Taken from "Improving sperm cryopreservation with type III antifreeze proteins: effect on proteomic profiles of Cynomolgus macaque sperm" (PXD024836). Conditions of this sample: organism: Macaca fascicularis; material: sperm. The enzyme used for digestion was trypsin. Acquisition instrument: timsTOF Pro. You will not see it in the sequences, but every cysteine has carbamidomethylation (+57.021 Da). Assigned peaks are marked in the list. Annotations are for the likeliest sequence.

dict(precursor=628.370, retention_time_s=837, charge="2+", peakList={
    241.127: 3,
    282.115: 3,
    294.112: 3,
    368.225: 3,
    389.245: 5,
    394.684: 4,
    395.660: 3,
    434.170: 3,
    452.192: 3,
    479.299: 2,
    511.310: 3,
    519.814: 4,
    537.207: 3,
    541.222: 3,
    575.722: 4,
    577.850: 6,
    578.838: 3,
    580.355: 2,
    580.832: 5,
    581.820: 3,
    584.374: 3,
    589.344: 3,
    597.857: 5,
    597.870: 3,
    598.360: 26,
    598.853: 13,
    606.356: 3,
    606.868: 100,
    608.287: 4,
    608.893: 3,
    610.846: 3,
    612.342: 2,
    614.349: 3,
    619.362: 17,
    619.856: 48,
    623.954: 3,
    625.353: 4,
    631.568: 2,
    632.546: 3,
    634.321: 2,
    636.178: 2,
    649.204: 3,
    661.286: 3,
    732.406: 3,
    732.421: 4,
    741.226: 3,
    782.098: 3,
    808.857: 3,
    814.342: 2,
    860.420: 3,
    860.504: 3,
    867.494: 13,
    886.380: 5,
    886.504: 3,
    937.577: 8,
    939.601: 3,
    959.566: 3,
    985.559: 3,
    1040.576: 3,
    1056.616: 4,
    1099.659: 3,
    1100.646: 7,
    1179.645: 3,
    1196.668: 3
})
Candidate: none found
Neutral mass: 1254.725 Da